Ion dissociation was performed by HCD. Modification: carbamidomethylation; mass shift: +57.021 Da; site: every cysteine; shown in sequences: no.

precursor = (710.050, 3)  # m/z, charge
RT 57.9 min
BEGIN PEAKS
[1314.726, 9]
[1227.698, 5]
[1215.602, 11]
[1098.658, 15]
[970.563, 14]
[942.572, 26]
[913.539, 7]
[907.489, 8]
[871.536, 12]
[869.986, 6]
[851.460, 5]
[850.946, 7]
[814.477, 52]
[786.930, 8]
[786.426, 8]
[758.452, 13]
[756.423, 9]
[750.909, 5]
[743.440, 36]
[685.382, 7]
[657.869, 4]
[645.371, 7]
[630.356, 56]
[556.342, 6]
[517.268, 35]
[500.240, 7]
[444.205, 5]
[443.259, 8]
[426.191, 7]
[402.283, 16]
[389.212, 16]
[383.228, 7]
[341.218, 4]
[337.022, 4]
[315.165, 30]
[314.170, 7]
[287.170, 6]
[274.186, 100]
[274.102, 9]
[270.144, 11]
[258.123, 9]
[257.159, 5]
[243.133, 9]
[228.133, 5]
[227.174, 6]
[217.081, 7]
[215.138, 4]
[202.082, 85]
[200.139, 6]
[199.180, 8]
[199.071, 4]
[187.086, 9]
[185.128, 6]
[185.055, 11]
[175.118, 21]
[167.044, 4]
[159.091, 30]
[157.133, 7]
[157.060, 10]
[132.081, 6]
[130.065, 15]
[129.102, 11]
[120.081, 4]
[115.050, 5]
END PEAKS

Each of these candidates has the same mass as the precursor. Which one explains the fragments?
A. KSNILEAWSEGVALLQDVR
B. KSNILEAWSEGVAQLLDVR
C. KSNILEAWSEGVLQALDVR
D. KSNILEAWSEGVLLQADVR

Answer A: KSNILEAWSEGVALLQDVR.

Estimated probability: 0.99
Peaks accounted for:
  175.12 y1
  274.19 y2
  389.21 y3
  517.27 y4
  630.36 y5
  743.44 y6
  814.48 y7
  913.54 y8
  970.56 y9
  443.26 b4
  556.34 b5
  685.38 b6
  756.42 b7
  1215.60 b11
  257.16 y2-NH3
  500.24 y4-NH3
  157.13 internal-AL-CO
  185.13 internal-AL
  199.07 internal-SE-H2O
  199.18 internal-IL-CO
  200.14 internal-NI-CO
  202.08 internal-SN
  215.14 internal-LE-CO
  217.08 internal-SE
  227.17 internal-IL
  228.13 internal-NI
  243.13 internal-LE
  258.12 internal-AW
  274.10 internal-SEG
  314.17 internal-LEA
  315.17 internal-SNI
  341.22 internal-NIL
  159.09 immonium W